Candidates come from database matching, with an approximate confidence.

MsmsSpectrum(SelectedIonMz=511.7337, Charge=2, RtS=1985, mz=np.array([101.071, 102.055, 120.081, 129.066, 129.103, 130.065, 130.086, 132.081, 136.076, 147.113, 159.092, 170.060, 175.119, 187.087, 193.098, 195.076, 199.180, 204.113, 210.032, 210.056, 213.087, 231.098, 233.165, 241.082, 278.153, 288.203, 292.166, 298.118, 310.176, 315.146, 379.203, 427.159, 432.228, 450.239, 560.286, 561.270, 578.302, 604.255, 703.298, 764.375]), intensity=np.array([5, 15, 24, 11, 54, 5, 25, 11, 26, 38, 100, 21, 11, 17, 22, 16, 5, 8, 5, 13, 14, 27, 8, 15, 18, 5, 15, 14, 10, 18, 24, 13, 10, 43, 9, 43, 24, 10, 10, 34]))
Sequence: EEWQATMK
Est. probability: 0.99
Molecular formula: C44H67N11O15S
Monoisotopic mass: 1021.4539 Da
Matched intensity: 64%
Cleavages seen: 6 of 7
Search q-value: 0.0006
Taxon: Clostridioides difficile
Precursor neutral mass: 1021.453 Da
Residues whose order the peaks leave open: none
Fragment ions: imm W 159.092 | y1-H2O+ 129.103 | y5-NH3+ 561.270 | y4+ 450.239 | y1+ 147.113 | y6+ 764.375 | a2+ 231.098 | y1-NH3+ 130.086 | y5+ 578.302 | y3+ 379.203 | y2+ 278.153 | WQ internal 315.146 | a1+ 102.055 | b2-H2O+ 241.082 | b3-H2O+ 427.159 | y4-H2O+ 432.228 | y5-H2O+ 560.286 | imm Q 101.071

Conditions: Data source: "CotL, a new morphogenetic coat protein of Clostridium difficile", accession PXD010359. The biological source of the sample is Clostridioides difficile 630. Recorded for this sample: strain: 630; material: spores; extract: total spore proteins, urea 8 M. The protease here was trypsin. How were the spectra acquired? On Q Exactive HF, using HCD.